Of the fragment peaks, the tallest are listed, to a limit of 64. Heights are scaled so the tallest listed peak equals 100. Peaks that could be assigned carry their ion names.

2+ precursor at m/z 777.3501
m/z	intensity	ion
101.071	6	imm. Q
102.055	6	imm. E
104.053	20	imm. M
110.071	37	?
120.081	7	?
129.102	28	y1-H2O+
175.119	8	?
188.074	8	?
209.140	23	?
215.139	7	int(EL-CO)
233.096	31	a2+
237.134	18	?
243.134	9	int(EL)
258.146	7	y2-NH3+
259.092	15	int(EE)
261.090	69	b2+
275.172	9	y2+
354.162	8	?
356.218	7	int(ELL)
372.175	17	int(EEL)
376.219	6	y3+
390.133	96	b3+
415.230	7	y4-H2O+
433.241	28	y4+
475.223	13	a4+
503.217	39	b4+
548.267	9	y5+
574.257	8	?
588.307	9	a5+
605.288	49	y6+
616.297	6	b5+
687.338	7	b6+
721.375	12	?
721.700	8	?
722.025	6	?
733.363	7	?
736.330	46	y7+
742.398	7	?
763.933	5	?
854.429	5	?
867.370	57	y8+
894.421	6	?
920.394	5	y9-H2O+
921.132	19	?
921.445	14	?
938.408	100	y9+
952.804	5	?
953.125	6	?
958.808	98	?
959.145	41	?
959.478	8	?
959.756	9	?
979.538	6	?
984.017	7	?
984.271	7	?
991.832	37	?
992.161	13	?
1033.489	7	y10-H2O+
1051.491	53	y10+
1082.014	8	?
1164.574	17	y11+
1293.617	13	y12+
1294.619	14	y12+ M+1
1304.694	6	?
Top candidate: MEELLAMMGDGTQK (0.90)
Modifications: none | Calculated mass: 1552.6935 Da | Precursor mass error: -5.1 ppm | Cleavages seen: 11 of 13 | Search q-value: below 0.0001 | Protein: Translation initiation factor IF-2 (infB, B2UQQ3) | Location: 468-481 | Taxon: Akkermansia muciniphila | Precursor neutral mass: 1552.686 Da | Residues whose order the peaks leave open: M1-E2, Q13-K14

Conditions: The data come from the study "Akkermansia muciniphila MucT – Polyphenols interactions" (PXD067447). Sample organism: Akkermansia muciniphila ATCC BAA-835. Digestion protease: trypsin. Acquired on Orbitrap Exploris 480 with HCD.